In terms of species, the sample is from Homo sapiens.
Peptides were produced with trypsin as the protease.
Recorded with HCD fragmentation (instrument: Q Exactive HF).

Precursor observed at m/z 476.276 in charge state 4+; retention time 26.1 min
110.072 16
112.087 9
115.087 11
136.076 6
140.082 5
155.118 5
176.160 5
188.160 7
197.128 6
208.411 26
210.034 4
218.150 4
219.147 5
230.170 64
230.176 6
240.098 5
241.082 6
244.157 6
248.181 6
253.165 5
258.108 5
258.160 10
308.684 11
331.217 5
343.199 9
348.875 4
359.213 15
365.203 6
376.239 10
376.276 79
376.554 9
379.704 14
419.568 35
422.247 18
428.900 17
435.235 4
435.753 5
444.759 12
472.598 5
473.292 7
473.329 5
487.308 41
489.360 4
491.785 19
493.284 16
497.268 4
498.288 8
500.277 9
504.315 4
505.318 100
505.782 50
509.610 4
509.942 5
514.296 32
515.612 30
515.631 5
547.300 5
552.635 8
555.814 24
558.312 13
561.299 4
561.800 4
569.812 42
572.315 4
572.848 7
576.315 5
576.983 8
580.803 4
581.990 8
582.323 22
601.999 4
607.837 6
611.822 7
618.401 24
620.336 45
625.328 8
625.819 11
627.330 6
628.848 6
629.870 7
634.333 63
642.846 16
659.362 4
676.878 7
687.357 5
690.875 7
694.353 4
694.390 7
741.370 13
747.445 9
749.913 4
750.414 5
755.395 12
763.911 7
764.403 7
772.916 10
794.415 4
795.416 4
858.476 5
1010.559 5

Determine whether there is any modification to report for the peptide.
Yes, it bears a TMT 6/10/11-plex tag on the N-terminus and a TMT 6/10/11-plex tag on K11.

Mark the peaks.
505.318 y2+
376.276 y1+
230.170 whole tag
634.333 b8-NH3++
505.782 b6-NH3++
569.812 b7-NH3++
487.308 y2-H2O+
514.296 b6++
618.401 y3+
428.900 b8+++
642.846 b8++
359.213 b1+
379.704 b4++
741.370 b4-NH3+
755.395 b10-NH3++
258.160 b2++
343.199 b6+++
747.445 y4+
112.087 R-NH3 immonium
498.288 b2-NH3+
763.911 b10++
572.848 y7++
629.870 y8++
690.875 b9-NH3++
694.390 y9++
627.330 b3-NH3+
244.157 y2-H2O++
258.108 internal-QE
1010.559 b6-NH3+
253.165 y2++
240.098 internal-QE-H2O
331.217 a1+
509.942 b10+++ isotope
858.476 y5-NH3+
509.610 b10+++

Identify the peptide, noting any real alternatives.
[TMT6plex]-ERENLRQEIEK[TMT6plex] (almost certain, 99%)

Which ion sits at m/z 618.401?
m/z 618.401, ion y3+, the last 3 residues (IEK), charge 1+.

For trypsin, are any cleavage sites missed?
2 found, after R2 and R6.